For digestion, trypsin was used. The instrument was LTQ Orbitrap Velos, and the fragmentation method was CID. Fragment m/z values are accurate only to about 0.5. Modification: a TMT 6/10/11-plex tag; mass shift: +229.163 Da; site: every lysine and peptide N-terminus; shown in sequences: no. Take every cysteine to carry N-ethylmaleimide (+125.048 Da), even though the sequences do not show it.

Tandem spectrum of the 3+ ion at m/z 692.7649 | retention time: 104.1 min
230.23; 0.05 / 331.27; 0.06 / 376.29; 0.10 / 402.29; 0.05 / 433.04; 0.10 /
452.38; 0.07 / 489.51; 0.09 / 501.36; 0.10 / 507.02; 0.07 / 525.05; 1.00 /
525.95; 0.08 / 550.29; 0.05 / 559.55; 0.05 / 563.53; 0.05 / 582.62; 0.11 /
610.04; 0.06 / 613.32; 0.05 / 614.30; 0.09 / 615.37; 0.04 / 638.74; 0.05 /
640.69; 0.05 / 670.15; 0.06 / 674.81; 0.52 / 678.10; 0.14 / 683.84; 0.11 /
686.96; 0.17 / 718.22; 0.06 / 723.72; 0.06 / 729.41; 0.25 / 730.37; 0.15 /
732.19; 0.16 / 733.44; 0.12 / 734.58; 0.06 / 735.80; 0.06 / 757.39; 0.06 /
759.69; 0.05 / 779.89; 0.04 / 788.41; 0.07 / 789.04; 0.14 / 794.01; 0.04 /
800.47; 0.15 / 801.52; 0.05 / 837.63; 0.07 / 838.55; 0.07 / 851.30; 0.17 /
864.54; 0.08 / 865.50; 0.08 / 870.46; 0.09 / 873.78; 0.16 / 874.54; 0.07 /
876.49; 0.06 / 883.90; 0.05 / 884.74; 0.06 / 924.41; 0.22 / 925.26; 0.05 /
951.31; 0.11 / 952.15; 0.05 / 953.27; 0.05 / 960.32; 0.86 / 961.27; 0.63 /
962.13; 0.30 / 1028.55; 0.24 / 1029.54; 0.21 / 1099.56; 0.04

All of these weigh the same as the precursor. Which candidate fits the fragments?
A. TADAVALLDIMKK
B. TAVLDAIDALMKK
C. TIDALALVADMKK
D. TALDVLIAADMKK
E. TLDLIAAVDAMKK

Chosen: B (TAVLDAIDALMKK). Per candidate, the matched b and y ions number 12 for A, 22 for B, 11 for C, 13 for D and 10 for E.

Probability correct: 0.99
Labelled peaks: b1 331.27 | y1 376.29 | b2 402.29 | y3^2+ 433.04 | y4^2+ 489.51 | b3 501.36 | y5^2+ 525.05 | b9^2+ 550.29 | y6^2+ or y12^3+ 582.62 | b4 614.30 | b4 isotope 615.37 | y8^2+ 674.81 | precursor-H2O^3+ 686.96 | b5 729.41 | b5 isotope 730.37 | y9^2+ 732.19 | y2 733.44 | y2 isotope 734.58 | y10^2+ 788.41 | b6 800.47 | b6 isotope 801.52 | b12^2+ 851.30 | y3 864.54 | y12^2+ 873.78 | b8 1028.55 | b9 1099.56